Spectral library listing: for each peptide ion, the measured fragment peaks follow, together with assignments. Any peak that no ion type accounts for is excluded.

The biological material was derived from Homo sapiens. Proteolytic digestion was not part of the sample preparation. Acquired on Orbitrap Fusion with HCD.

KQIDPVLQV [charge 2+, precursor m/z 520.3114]
84.0443   0.10 <imm(Q-NH3)>
84.0807   0.42 <imm(K-NH3)>
86.0963   1.00 <imm(L/I)>
101.0708   0.08 <imm(Q)>
118.0862   0.08 <y1>
228.1345   0.11 <y2-H2O>
229.1184   0.11 <y2-NH3>
246.1450   0.09 <y2>
397.7427   0.07 <b7++>
461.7721   0.12 <b8++>
485.2724   0.09 <b4>
681.3931   0.27 <b6>
794.4767   0.19 <b7>
Reliability: 99%

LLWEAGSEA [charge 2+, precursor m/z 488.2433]
84.0443   0.30 <imm(E-H2O)>
86.0963   1.00 <imm(L/I)>
90.0548   0.57 <y1>
102.0549   0.39 <imm(E)>
159.0917   0.48 <imm(W)>
199.0714   0.15 <internal SE-H2O>
199.1806   0.32 <a2>
201.0871   0.36 <y2-H2O>
217.0819   0.09 <internal SE>
219.0977   0.08 <y2>
227.1755   0.19 <b2>
316.1295   0.15 <internal WE>
345.1406   0.09 <y4-H2O>
363.1512   0.09 <y4>
387.1668   0.08 <internal WEA>
413.2542   0.10 <b3>
434.1882   0.15 <y5>
479.2375   0.09 <p-H2O++>
542.2975   0.17 <b4>
613.3342   0.11 <b5>
670.3559   0.12 <b6>
739.3765   0.14 <b7-H2O>
749.3088   0.07 <y7>
757.3869   0.12 <b7>
868.4186   0.17 <b8-H2O>
886.4293   0.26 <b8>
Reliability: 99%